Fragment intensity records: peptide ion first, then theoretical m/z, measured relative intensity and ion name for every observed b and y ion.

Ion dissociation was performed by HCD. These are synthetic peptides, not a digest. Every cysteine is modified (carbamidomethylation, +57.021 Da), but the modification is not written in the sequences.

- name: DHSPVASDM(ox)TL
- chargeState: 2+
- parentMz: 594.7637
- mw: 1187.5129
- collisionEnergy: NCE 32
      Mass  intensity        ion
--------------------------------
   132.102         16         y1
   233.150         56         y2
   253.093        100         b2
   304.145          8       b6++
   340.125         85         b3
   347.661          3       b7++
   380.185          6         y3
   405.175          7       b8++
   437.178          5         b4
   478.693          8       b9++
   495.212          1         y4
   529.216          4      b10++
   536.246         56         b5
   537.250          9      y10++
   607.283         45         b6
   653.281          3         y6
   694.315         14         b7
   809.342         64         b8
   849.402          2         y8
   956.378         36         b9
  1057.426          7        b10

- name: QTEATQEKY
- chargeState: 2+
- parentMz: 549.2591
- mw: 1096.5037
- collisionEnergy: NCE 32
      Mass  intensity        ion
--------------------------------
   182.081         37         y1
   230.114         43         b2
   310.176        100         y2
   359.156         36         b3
   430.193         25         b4
   439.219         37         y3
   458.722         28       b8++
   531.241         38         b5
   567.277         38         y4
   659.299          9         b6
   668.325         92         y5
   739.362         59         y6
   868.405         64         y7
   969.452         26         y8

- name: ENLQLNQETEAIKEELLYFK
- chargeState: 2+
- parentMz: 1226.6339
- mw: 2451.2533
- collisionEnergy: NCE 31
      Mass  intensity        ion
--------------------------------
   147.113         34         y1
   244.093         98         b2
   294.181         84         y2
   357.177         59         b3
   457.245        100         y3
   485.235         60         b4
   570.329         50         y4
   598.320         33         b5
   683.413         21         y5
   712.362         11         b6
   812.455         22         y6
   840.421          9         b7
   927.978         16      y15++
   941.498         32         y7
   969.464          7         b8
   984.520         26      y16++
  1048.549         11      y17++
  1069.593         60         y8
  1105.091         11      y18++
  1153.581          4      b19++
  1182.677         19         y9
  1253.714         26        y10
  1270.591          5        b11
  1382.757         18        y11
  1483.804         38        y12
  1511.770          4        b13
  1612.847         24        y13
  1640.813          3        b14
  1740.905         18        y14
  1769.855          4        b15
  1854.948         28        y15
  1968.032         13        y16

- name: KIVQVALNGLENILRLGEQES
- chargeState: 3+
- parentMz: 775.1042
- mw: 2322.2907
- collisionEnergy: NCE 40
      Mass  intensity        ion
--------------------------------
   106.050         54         y1
   235.092         11         y2
   242.186         17         b2
   320.213          6       b6++
   341.255         24         b3
   363.151         11         y3
   376.755          4       b7++
   433.777          4       b8++
   462.287         43       b9++
   469.313         18         b4
   568.382         46         b5
   639.419         57         b6
   662.299          4         y6
   752.503         35         b7
   818.400         54         y7
   831.507         10      b15++
   866.546         12         b8
   923.567         59         b9
   931.484        100         y8
  1036.651         12        b10
  1044.568         20         y9
  1158.611         35        y10
  1165.694         12        b11
  1279.737          7        b12
  1287.654         20        y11

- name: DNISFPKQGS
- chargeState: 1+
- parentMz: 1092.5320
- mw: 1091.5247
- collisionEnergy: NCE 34
      Mass  intensity        ion
--------------------------------
   106.050          2         y1
   230.077         24         b2
   291.130         19         y3
   343.161         14         b3
   419.225         13         y4
   430.193         12         b4
   516.278        100         y5
   577.262          2         b5
   663.346         13         y6
   750.378          5         y7
   863.462          1         y8
   930.468          8         b8
   977.505          2         y9
   987.489          2         b9